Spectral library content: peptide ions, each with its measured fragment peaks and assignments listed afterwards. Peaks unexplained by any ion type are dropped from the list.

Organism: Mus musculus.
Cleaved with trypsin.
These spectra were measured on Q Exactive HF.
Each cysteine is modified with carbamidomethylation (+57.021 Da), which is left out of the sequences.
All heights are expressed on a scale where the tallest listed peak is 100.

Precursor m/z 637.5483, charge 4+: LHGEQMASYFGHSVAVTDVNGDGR
- 175.119 12.1 y1
- 187.108 16.8 SV internal
- 217.082 12.0 TD internal
- 223.155 11.1 a2
- 232.141 83.3 y2
- 251.150 51.4 b2
- 308.172 4.9 b3
- 347.167 4.5 y3
- 404.189 41.4 y4
- 437.216 4.6 b4
- 501.204 23.3 y5-NH3
- 518.232 100.0 y5
- 565.276 14.4 b5
- 600.277 9.9 y6-NH3
- 617.301 33.5 y6
- 679.804 4.9 b12^2
- 696.315 18.0 b6
- 714.312 18.3 y7-H2O
- 715.305 9.2 y7-NH3
- 723.320 18.5 b13^2
- 732.328 30.3 y7
- 763.841 11.4 b14-H2O^2
- 767.355 13.8 b7
- 772.856 7.9 b14^2
- 808.373 27.8 b15^2
- 833.374 16.9 y8
- 849.401 9.0 b16-NH3^2
- 857.904 3.6 b16^2
- 965.938 10.0 b18^2
- 1189.592 4.1 y12
Est. probability: 0.99

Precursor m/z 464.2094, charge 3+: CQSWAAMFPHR
- 104.053 26.5 M immonium
- 110.072 19.1 H immonium
- 120.081 100.0 F immonium
- 133.043 5.7 a1
- 143.081 4.1 AA internal
- 158.092 4.9 y1-NH3
- 159.091 14.0 W immonium
- 175.119 52.0 y1
- 205.119 7.3 y3^2
- 235.119 4.9 PH internal
- 272.071 4.5 b2-NH3
- 274.120 6.4 SW internal
- 289.096 13.4 b2
- 312.178 6.7 y2
- 376.129 4.2 b3
- 392.206 6.1 y3-NH3
- 409.231 85.1 y3
- 556.300 32.6 y4
- 686.270 5.5 b6-H2O
- 687.334 17.2 y5
- 758.375 17.3 y6
- 829.417 6.5 y7
Est. probability: 0.99